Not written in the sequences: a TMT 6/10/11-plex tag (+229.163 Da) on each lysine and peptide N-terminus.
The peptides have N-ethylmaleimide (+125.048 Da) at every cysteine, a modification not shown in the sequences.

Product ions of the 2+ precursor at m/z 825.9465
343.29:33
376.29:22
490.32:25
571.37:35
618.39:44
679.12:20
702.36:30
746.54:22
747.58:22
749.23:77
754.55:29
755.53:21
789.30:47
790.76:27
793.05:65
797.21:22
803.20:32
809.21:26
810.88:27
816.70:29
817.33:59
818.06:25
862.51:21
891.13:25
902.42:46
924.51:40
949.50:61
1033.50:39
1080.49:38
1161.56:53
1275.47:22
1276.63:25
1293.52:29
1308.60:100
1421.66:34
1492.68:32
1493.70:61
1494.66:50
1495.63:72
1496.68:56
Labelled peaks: y1 +K (376.29); y2 +N (490.32); y3 +Q (618.39); y4 +M (749.23); y5 +L (862.51); y6 +S (949.50); y7 +M (1080.49); y8 +C (1308.60); b1 +L (343.29); b2 +C (571.37); b3 +M (702.36); b4 +S (789.30); b5 +L (902.42); b6 +M (1033.50); b7 +Q (1161.56); b8 +N (1275.47); parent-18^2+ (817.33)
Possible identities:
#1 LCMSLMQNK | very strong
Modifications: only the fixed ones | Chemical formula: C65[13C]8H125N15[15N]2O19S3 | Monoisotopic mass: 1649.8709 Da | Error: +4.6 ppm | Intensity explained: 49% | Backbone bonds with an ion: 8 of 8 | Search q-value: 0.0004 | Protein's organism: Mus musculus | Order not shown by the fragments: none

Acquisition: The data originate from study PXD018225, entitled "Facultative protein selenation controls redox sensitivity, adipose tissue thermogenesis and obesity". The sample was obtained from Mus musculus. Protease: trypsin. MS2 spectra: CID, acquired on LTQ Orbitrap Velos. Fragments were measured at unit resolution, so match them within 0.5 m/z.